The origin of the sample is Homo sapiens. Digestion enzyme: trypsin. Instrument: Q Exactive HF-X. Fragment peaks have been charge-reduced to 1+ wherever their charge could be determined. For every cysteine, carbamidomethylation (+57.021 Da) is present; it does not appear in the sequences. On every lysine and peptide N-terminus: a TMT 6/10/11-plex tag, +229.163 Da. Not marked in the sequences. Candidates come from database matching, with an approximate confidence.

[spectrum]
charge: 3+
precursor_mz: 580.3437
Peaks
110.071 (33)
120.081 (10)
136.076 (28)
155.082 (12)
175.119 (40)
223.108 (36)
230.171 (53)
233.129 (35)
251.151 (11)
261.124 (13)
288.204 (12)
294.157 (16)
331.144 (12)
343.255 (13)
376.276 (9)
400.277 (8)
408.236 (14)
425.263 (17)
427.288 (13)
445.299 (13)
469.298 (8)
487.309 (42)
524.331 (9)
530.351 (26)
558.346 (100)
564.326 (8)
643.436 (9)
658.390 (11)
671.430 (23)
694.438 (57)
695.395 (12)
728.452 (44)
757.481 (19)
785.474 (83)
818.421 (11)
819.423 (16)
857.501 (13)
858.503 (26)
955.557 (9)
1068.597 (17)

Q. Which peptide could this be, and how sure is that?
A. LGSALGGPYLGVHLR (very high)

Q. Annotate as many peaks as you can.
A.
b4: 558.35
b7: 785.47
y6: 694.44
intact tag: 230.17
b6: 728.45
b3: 487.31
y1: 175.12
internal-PY-CO: 233.13
imm H: 110.07
imm Y: 136.08
a4: 530.35
b5: 671.43
a7: 757.48
y10: 1068.60
y3: 425.26
internal-GVH: 294.16
y3-NH3: 408.24
internal-PY: 261.12
b1: 343.26
y7: 857.50
internal-GP: 155.08
y2: 288.20
internal-HL: 251.15
a5: 643.44
y4: 524.33
b2: 400.28
b3-H2O: 469.30
y5-NH3: 564.33

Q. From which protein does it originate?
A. GDP-fucose protein O-fucosyltransferase 2 (POFUT2, Q9Y2G5), residues 280 to 294.